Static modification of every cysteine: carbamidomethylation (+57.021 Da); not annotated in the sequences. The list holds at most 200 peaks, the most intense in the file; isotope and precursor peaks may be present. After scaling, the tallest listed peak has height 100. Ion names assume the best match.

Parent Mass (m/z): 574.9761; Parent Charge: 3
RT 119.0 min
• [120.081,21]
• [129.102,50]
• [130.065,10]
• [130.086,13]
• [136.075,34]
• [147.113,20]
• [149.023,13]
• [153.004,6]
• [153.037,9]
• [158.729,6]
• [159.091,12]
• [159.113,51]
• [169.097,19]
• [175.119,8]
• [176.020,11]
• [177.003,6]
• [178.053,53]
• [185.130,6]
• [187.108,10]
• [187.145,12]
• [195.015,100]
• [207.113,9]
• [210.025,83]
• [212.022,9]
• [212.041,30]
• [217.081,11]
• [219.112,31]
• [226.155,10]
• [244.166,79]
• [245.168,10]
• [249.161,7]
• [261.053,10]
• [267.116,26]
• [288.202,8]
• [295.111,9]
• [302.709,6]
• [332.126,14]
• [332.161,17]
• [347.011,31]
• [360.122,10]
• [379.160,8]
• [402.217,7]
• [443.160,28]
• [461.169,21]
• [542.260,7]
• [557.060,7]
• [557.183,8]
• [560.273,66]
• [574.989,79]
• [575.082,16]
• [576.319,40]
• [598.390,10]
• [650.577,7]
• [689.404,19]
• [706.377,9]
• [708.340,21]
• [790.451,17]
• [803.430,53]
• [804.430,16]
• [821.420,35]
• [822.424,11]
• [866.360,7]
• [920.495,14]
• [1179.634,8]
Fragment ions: y_1-H2O at 129.102, y_1-NH3 at 130.086, Y immonium at 136.075, y_1 at 147.113, y_2-H2O at 226.155, y_2 at 244.166, y_2 13C at 245.168, a_2 at 267.116, b_2 at 295.111, int. PAY at 332.161, y_7 2+ at 402.217, int. PAYLD at 560.273, y_6 at 706.377, b_6 at 708.340, y_7 at 803.430, y_7 13C at 804.430, b_7 at 821.420, b_7 13C at 822.424, b_8 at 920.495
Assignment: YMGVKEIVPAYLDPK
Confidence: 0.99
Other candidates: none
Modified residues: none
Molecular formula: C81H127N17O22S
Error: +0.1 ppm
Matched intensity: 36%
Bond coverage: 7 of 14

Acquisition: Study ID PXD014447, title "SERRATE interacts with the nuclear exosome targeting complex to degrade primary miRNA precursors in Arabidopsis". The sample under study is from Arabidopsis thaliana. Proteins were digested with trypsin. Instrument of acquisition: Q Exactive.